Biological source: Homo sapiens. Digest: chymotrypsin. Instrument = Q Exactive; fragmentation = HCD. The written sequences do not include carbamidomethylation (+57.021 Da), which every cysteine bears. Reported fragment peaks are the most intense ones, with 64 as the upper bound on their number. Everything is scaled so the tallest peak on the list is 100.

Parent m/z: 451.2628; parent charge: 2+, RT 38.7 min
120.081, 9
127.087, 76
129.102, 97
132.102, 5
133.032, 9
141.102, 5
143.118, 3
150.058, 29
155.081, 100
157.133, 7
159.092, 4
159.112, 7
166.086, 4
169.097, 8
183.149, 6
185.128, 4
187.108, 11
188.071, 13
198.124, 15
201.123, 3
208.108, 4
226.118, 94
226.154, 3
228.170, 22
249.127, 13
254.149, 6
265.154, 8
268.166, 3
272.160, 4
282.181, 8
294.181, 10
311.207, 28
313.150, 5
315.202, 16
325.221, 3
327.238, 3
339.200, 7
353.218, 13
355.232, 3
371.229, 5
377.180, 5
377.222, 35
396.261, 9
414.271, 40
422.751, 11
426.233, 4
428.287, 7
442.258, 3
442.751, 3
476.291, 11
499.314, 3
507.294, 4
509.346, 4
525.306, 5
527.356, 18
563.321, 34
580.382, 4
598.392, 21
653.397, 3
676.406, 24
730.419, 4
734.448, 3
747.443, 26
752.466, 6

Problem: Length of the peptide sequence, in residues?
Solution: It contains 9 residues.

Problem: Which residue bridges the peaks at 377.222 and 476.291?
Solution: The interval measures 99.069 and matches valine (V), residue mass 99.068.

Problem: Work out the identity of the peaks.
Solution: 150.058 is y1 +M; 249.127 is y2 +V; 377.222 is y3 +K; 476.291 is y4 +V; 563.321 is y5 +S; 676.406 is y6 +L; 747.443 is y7 +A; 422.751 is y8^2 +P; 155.081 is b2 +GP; 226.118 is b3 +A; 339.200 is b4 +L; 426.233 is b5 +S; 525.306 is b6 +V; 653.397 is b7 +K; 752.466 is b8 +V; 730.419 is y7-NH3; 208.108 is b3-H2O; 507.294 is b6-H2O; 734.448 is b8-H2O; 127.087 is a2; 198.124 is a3; 311.207 is a4; 442.258 is prec-H2O^2; 442.751 is prec-NH3^2; 141.102 is internal PA-CO; 157.133 is internal AL-CO; 159.112 is internal SV-CO; 169.097 is internal PA; 185.128 is internal AL; 187.108 is internal SV; 201.123 is internal LS; 228.170 is internal VK; 254.149 is internal ALS-H2O; 272.160 is internal ALS; 282.181 is internal PAL; 315.202 is internal SVK; 327.238 is internal VKV; 371.229 is internal ALSV; 414.271 is internal SVKV; 428.287 is internal LSVK

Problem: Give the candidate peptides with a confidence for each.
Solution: GPALSVKVM
Confidence: 99%

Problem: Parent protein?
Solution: Polyadenylate-binding protein 1 (PABPC1, P11940), residues 215 to 223; it is shared, with other genes numbering 1.